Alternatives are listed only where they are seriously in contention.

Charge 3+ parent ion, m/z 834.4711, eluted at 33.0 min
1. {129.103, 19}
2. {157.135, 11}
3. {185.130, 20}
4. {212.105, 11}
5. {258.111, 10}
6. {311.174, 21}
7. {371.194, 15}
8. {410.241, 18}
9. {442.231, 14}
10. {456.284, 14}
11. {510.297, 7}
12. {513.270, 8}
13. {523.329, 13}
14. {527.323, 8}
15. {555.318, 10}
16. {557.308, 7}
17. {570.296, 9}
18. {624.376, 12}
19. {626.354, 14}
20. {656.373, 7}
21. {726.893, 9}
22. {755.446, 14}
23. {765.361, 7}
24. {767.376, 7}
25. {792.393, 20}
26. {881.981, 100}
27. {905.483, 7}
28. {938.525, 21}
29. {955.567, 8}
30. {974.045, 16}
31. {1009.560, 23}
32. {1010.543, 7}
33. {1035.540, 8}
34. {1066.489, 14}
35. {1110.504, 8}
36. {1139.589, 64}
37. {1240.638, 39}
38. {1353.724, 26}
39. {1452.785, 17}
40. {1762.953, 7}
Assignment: LAEGLAALPNVVITPHIGSATTEAR (confidence 99%)
Modified residues: none; Calculated mass: 2500.3649 Da; Matched intensity: 78%; Backbone bonds with an ion: 12 of 24; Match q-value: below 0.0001; Source protein: D-glycerate dehydrogenase (C3Y92_17190, A0A4P6HNP9); Neutral mass: 2500.391 Da
Fragment matches: y8 792.393, y9 905.483, y11 1139.589, y11++ 570.296, y12 1240.638, y13 1353.724, y14 1452.785, y14++ 726.893, y17 1762.953, y17++ 881.981, y18++ 938.525, y19++ 974.045, y20++ 1009.560, b2 185.130, b4 371.194, b6 555.318, b7 626.354, a2 157.135, a6 527.323, int(PN) 212.105, int(AEG) 258.111, int(PNV) 311.174, int(PNVV) 410.241, int(PNVVI) 523.329, int(PNVVIT) 624.376

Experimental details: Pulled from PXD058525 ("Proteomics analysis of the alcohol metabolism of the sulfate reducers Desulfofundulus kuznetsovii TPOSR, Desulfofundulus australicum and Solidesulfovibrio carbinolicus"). Sample details: material: cells; genotype: wild type; treatment: electron donor: ethanol; dose: 20 mM; medium: sulfate basal medium with cobalt and vitamin B12; time: mid-exponential phase. Proteolytic enzyme: trypsin. Mass spectrometer Orbitrap Exploris 480, fragmentation HCD.